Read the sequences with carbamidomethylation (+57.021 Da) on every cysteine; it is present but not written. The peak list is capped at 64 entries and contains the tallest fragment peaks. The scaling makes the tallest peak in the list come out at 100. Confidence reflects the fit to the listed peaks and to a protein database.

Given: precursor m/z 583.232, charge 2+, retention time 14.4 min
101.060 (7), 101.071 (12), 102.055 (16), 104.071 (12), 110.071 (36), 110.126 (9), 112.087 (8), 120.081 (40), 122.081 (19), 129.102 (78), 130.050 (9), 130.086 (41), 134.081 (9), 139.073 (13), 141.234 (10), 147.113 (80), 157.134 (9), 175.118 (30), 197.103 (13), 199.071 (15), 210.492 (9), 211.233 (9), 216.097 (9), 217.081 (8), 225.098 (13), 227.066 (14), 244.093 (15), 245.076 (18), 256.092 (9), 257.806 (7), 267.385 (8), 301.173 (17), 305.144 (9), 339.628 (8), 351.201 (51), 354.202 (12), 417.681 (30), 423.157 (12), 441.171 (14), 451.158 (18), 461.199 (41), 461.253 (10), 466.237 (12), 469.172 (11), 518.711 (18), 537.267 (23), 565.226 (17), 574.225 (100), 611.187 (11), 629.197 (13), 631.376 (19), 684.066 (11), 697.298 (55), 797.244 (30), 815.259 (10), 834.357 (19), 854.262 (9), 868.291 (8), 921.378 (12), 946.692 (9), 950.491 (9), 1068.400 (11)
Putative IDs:
* EDSHCADGFK [99%]
Mods: only the fixed ones; Molecular formula: C47H68N14O19S; Explained intensity: 69%; Backbone bonds with an ion: 7 of 9; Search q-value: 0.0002; Observed mass: 1164.449 Da; Order not fixed by the main ion series: A6-D7, G8-F9
Peak annotations: a1 (102.055), immonium H (110.071), immonium F (120.081), y1-H2O (129.102), y1-NH3 (130.086), y1 (147.113), internal SH-CO (197.103), a2 (217.081), internal SH (225.098), b2-H2O (227.066), internal ADG (244.093), b2 (245.076), y3 (351.201), y7^2 (417.681), a4 (441.171), b4-H2O (451.158), y8^2 (461.199), b4 (469.172), y9^2 (518.711), y5 (537.267), parent-H2O^2 (574.225), b5-H2O (611.187), b5 (629.197), y6 (697.298), b7-H2O (797.244), b7 (815.259), y7 (834.357), b8-H2O (854.262), y8 (921.378)

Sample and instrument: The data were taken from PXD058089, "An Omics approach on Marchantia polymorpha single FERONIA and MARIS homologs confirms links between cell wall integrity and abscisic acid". Sample species: Marchantia polymorpha. Sample conditions: run type: fraction series; material: thallus with rhizoids; pooled conditions: Tak-1, Tak-2, Mpfer-1, Mpmri-1; extract: strong cation exchange fractionation; fraction: SCX fraction 6. Proteins were subjected to digestion with trypsin. How were the spectra acquired? On Q Exactive Plus, using HCD.